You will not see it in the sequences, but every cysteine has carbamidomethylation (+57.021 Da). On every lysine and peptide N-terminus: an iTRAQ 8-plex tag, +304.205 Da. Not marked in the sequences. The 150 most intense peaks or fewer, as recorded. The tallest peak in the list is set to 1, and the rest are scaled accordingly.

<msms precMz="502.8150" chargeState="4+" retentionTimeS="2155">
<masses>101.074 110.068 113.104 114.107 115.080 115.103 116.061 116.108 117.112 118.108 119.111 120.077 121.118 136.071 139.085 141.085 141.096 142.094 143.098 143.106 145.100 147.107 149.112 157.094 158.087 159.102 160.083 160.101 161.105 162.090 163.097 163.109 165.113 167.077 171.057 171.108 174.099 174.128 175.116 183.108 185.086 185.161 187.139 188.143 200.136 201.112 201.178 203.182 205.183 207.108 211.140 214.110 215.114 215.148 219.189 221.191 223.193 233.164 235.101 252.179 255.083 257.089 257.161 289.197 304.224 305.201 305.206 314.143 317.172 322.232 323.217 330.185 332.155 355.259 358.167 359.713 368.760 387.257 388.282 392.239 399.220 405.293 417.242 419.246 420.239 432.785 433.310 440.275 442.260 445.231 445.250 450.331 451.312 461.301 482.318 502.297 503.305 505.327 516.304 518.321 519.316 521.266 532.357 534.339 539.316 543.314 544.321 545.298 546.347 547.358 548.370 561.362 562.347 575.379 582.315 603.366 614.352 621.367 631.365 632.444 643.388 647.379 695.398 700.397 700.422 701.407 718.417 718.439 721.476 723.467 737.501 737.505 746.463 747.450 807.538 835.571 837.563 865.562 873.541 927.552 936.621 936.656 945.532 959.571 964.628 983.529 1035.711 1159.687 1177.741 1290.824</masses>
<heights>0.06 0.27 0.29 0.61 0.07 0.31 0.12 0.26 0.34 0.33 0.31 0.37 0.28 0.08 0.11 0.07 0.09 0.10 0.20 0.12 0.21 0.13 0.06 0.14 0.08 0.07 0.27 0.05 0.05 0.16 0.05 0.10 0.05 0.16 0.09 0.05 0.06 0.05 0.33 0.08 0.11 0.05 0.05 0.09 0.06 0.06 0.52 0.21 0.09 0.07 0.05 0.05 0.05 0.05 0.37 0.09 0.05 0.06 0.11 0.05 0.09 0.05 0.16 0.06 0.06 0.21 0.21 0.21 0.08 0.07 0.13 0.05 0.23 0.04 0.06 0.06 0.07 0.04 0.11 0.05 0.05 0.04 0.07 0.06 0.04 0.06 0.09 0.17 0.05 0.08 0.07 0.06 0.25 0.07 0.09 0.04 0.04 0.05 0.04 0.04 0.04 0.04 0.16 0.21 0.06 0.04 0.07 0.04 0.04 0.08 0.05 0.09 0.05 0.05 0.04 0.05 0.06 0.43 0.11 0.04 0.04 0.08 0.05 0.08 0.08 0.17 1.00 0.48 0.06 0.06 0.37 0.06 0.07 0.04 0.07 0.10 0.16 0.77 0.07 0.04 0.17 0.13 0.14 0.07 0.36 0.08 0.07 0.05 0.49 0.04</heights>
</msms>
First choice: KQVVNIPSFIVR
Conf.: 0.99
Formula: C79[13C]14H158N24[15N]2O22; Error: -7.2 ppm; Explained intensity: 37%; Bonds covered: 9 of 11; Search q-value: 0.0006; Protein: Small ribosomal subunit protein uS4 (Rps9, Q6ZWN5); Taxon: Mus musculus; Neutral mass: 2007.231 Da
Assignments: reporter ion = 113.104 | reporter ion = 114.107 | reporter ion = 115.103 | reporter ion = 116.108 | reporter ion = 117.112 | reporter ion = 118.108 | reporter ion = 119.111 | reporter ion = 121.118 | y1 = 175.116 | y2-NH3 = 257.161 | PSF internal = 332.155 | y6++ = 359.713 | b4++ = 532.357 | y4 = 534.339 | y5 = 621.367 | y6 = 718.417 | b1 = 737.505 | a2 = 837.563 | b2 = 865.562 | y8 = 945.532 | b3 = 964.628 | b5 = 1177.741 | b6 = 1290.824

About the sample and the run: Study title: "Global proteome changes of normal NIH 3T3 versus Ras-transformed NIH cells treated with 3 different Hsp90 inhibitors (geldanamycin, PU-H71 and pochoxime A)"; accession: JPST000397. The sample analysed here came from Mus musculus. Experimental condition: material: cultured fibroblast cells; time: 24 h treatment; medium: DMEM with 10% fetal bovine serum; mixed in run: normal NIH-3T3 and Ras-transformed NIH-3T3 cells treated with vehicle (DMSO), geldanamycin, PU-H71 or pochoxime A. Proteins were digested with trypsin. Instrument for these spectra: TripleTOF 5600.